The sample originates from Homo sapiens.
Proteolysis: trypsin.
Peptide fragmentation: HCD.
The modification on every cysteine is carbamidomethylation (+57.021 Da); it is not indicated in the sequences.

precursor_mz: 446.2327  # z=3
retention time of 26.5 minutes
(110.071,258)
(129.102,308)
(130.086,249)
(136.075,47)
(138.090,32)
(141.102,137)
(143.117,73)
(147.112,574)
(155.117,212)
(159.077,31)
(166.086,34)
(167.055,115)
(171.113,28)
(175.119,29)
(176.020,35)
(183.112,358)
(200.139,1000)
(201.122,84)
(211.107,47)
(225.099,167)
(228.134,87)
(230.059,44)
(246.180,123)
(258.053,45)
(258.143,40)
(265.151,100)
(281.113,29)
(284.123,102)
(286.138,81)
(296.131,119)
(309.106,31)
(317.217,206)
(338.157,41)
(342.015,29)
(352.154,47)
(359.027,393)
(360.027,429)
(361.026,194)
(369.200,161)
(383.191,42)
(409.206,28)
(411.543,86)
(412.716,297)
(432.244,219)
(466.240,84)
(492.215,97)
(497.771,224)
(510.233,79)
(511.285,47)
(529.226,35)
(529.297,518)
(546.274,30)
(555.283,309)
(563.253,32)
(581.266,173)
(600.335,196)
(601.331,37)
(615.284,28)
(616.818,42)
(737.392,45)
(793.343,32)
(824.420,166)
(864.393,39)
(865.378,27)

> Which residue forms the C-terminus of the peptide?
Lysine (K)

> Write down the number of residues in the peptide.
13 residues.

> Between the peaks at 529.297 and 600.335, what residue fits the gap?
A residue mass of 71.037, that of alanine (A), matches the observed gap of 71.038.

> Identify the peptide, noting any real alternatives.
NLDGISHAPN[Deamidated]AVK
Assignment confidence: 0.99
Alternatives: none close

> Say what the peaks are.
{"y1": 147.112, "y2": 246.180, "y3": 317.217, "y4": 432.244, "y5": 529.297, "y5(2+)": 265.151, "y6": 600.335, "y7": 737.392, "y7(2+)": 369.200, "y8": 824.420, "y8(2+)": 412.716, "y10(2+)": 497.771, "y11(2+)": 555.283, "b2": 228.134, "y1-18": 129.102, "y1-17": 130.086, "y11-18(2+)": 546.274, "b2-17": 211.107, "a2": 200.139, "int(GI-28)": 143.117, "int(GI)": 171.113, "int(IS-18)": 183.112, "int(IS)": 201.122, "int(SH)": 225.099, "int(GIS)": 258.143, "int(APN[Deamidated])": 284.123, "int(LDG)": 286.138, "int(PN[Deamidated]AV)": 383.191, "imm(H)": 110.071}

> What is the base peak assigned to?
The ion a2 accounts for m/z 200.139: the first 2 residues (NL), charge 1+, minus CO.

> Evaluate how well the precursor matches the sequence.
Calculated m/z 446.2334 implies an error of -1.5 ppm.

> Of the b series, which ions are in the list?
b2.

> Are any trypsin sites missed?
Missed sites: 0.